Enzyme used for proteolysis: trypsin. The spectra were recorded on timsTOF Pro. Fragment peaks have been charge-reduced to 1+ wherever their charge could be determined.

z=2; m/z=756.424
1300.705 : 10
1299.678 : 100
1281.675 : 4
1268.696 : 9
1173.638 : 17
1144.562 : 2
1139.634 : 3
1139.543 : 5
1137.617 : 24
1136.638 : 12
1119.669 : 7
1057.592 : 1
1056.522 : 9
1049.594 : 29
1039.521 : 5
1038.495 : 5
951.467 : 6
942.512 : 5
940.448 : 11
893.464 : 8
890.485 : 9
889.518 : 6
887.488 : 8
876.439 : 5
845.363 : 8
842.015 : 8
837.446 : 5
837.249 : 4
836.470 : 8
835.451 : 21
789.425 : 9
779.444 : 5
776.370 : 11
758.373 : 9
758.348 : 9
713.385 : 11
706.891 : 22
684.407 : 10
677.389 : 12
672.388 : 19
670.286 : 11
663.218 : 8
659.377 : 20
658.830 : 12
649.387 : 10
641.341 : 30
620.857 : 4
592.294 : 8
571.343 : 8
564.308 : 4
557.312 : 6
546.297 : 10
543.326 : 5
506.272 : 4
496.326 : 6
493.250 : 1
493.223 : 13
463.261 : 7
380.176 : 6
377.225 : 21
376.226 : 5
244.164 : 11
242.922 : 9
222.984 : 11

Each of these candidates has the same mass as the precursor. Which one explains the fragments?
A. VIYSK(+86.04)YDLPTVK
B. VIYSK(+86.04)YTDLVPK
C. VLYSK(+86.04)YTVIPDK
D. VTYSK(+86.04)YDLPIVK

B, namely VIYSK(+86.04)YTDLVPK. Ion matches (b and y): 9 for A, 13 for B, 10 for C and 2 for D.

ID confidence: 0.90
Peak annotations: 244.164: y2; 571.343: y5; 672.388: y6; 835.451: y7; 1049.594: y8; 1136.638: y9; 1299.678: y10; 706.891: y11++; 376.226: b3; 463.261: b4; 677.389: b5; 1056.522: b8; 1268.696: b10; 1281.675: y10-H2O; 641.341: y10-H2O++; 659.377: b5-H2O; 1038.495: b8-H2O